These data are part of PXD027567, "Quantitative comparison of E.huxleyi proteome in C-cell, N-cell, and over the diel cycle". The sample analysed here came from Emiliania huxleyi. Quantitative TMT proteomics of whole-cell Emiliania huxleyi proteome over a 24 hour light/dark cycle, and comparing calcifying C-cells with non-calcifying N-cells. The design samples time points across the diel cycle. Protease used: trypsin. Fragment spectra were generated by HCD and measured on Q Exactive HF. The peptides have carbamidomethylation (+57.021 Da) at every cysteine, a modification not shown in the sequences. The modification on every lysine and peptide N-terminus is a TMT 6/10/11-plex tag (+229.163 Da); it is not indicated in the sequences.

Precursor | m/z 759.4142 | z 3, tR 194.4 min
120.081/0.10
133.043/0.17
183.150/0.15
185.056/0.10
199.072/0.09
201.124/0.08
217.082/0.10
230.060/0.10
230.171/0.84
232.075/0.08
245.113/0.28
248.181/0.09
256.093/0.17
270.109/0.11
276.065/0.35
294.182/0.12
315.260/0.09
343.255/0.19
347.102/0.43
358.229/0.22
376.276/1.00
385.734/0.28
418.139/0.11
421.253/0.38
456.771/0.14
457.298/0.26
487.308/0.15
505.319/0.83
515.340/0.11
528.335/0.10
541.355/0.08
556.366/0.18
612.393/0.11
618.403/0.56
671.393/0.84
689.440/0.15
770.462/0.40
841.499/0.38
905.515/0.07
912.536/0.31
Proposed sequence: QVVDVAACDALDTAIEK, probability 0.99
Modifications: only the fixed ones
Precursor mass error: +3.2 ppm
Explained intensity: 73%
Backbone bonds with an ion: 12 of 16
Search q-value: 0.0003
Protein's organism: Emiliania huxleyi
Precursor neutral mass: 2275.221 Da
Explained peaks: 376.276 (y1), 671.393 (b4), 230.171 (tag ion), 505.319 (y2), 618.403 (y3), 347.102 (int(ACD)), 770.462 (b5), 841.499 (b6), 276.065 (int(CD)), 912.536 (b7), 457.298 (b2), 358.229 (b1), 556.366 (b3), 133.043 (imm(C(cam))), 487.308 (y2-H2O), 689.440 (y4), 418.139 (int(AACD)), 217.082 (int(DT)), 199.072 (int(DT-H2O)), 232.075 (int(AC)), 905.515 (y6)